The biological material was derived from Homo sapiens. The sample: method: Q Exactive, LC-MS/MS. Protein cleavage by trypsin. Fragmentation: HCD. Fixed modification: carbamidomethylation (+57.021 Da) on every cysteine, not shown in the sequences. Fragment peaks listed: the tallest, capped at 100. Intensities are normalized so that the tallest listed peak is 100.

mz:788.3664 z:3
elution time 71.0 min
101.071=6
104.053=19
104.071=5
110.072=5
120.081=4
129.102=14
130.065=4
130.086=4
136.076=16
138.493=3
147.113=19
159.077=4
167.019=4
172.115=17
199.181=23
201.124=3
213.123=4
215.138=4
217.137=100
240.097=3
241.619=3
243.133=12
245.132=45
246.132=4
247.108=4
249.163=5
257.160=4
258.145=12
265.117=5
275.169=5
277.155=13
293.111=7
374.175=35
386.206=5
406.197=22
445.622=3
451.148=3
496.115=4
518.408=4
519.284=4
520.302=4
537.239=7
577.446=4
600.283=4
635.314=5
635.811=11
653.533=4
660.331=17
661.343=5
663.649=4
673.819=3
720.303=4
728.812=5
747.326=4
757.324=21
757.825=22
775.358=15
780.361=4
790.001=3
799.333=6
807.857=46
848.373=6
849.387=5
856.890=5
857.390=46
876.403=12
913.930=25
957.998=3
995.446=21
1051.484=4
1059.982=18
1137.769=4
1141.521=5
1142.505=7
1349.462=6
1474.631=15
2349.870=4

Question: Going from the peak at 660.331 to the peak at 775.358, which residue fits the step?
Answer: Gap 115.027: asparagine (N) with deamidation, residue mass 115.027.

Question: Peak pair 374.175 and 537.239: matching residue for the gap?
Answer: With a residue mass of 163.063, tyrosine (Y) matches the gap of 163.064.

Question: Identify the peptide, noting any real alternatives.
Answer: MLEYLVTGGQEHETN(+0.98)EQQQK
Confidence: good

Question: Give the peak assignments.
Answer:
mz,ion
147.113,y1
275.169,y2
660.331,y5
775.358,y6
876.403,y7
1142.505,y9
728.812,y12^2
757.324,y13^2
807.857,y14^2
857.390,y15^2
913.930,y16^2
995.446,y17^2
1059.982,y18^2
245.132,b2
374.175,b3
537.239,b4
129.102,y1-H2O
130.086,y1-NH3
257.160,y2-H2O
258.145,y2-NH3
386.206,y3-NH3
720.303,y12-NH3^2
799.333,y14-NH3^2
848.373,y15-H2O^2
1051.484,y18-NH3^2
217.137,a2
159.077,internal TG
201.124,internal VT
215.138,internal LE-CO
243.133,internal LE
265.117,internal EY-CO
277.155,internal YL
293.111,internal EY
406.197,internal LEY
519.284,internal LEYL
101.071,Q immonium
104.053,M immonium
110.072,H immonium
136.076,Y immonium
757.825,y13^2 iso1

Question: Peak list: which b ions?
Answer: b2, b3 and b4.